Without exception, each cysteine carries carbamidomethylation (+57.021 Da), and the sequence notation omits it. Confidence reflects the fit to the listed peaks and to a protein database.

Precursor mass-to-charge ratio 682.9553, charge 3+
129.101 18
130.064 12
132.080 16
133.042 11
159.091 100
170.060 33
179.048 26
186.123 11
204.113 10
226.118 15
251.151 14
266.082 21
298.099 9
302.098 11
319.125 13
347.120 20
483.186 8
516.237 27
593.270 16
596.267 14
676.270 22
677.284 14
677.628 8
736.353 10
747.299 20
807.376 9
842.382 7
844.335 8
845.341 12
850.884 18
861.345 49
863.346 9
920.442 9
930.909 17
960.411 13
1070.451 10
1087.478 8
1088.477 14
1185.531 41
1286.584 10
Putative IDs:
1) WCNDGKTPGAVNACHLSC 99%
Chemical formula: C83H127N27O28S3
Precursor error: -3.2 ppm
Share of listed intensity explained: 72%
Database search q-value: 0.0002
Protein match: Lysozyme C (LYZ, P61626)
Residues: 82-99
Species: Homo sapiens
Observed mass: 2045.844 Da
Residues the ladder does not order: N3-D4, G5-K6, G9-A10, H15-L16
Fragment matches: 159.091 imm(W); 179.048 y1; 266.082 y2; 298.099 CH internal; 319.125 a2; 347.120 b2; 483.186 NACH internal; 516.237 y4; 593.270 y11++; 676.270 y5; 677.284 precursor-NH3+++; 736.353 y14++; 747.299 y6; 842.382 y16-NH3++; 844.335 b7-H2O; 845.341 b7-NH3; 850.884 y16++; 861.345 y7; 930.909 y17++; 960.411 y8; 1070.451 b10-NH3; 1087.478 b10; 1088.477 y10; 1185.531 y11; 1286.584 y12

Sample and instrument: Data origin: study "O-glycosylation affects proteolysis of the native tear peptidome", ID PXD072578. Sample species: Homo sapiens. Tear proteins reduced (DTT) and alkylated (IAA), passed through 10 kDa filter; filtrate peptides desalted on Strata-X SPE; nanoLC on Ultimate3000 with Orbitrap Eclipse, HCD-product-dependent ETD/EThcD; Byonic search. Take into account that no protease digestion was applied to these peptides. The mass spectrometer used was Orbitrap Eclipse, with HCD as the fragmentation method.